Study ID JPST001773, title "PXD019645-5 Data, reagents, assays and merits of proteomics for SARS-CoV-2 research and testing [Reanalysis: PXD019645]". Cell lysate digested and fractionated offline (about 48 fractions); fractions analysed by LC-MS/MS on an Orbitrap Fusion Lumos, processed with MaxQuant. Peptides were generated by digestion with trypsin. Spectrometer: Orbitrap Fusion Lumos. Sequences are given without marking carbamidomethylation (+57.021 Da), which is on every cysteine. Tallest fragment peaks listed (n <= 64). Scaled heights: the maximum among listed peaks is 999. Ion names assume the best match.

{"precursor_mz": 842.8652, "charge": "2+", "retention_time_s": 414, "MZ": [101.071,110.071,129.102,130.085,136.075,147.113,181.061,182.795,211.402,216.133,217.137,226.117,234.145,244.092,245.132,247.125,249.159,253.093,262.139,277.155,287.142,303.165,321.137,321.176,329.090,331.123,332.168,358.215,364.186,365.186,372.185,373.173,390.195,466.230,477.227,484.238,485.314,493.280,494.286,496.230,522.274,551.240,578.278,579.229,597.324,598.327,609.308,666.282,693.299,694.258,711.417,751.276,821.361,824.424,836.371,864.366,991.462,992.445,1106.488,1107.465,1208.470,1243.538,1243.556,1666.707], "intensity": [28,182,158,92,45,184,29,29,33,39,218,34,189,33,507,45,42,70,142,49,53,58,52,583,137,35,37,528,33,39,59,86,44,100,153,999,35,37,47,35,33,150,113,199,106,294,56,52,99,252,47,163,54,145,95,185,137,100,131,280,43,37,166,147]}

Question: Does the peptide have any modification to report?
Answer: Yes, as follows: cyclisation to pyroglutamate on the N-terminus.

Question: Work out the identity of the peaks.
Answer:
ion	m/z
y1 +K	147.113
y2 +D	262.139
y3 +Q	390.195
y4 +S	477.227
y5 +T	578.278
y6 +D	693.299
y7 +Q	821.361
y9 +GL	991.462
y9^2+	496.230
y10 +D	1106.488
y11 +H	1243.556
b3 +[Gln->pyro-Glu]-QCG	329.090
b5 +LH	579.229
b6 +D	694.258
b7 +G	751.276
b8 +L	864.366
b10 +QD	1107.465
y1-18	129.102
y1-17	130.085
y3-18	372.185
y3-17	373.173
a5	551.240
a8	836.371
SQD internal	331.123
immonium Q	101.071
immonium H	110.071

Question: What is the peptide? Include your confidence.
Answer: [Gln->pyro-Glu]-QCGLHDGLQDTSQDK (0.99)

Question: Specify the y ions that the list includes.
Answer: y1, y2, y3, y4, y5, y6, y7, y9, y10 and y11.

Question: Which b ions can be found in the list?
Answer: b3, b5, b6, b7, b8 and b10.

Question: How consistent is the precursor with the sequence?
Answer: The calculated m/z is 842.8652, so the error is 0.0 ppm.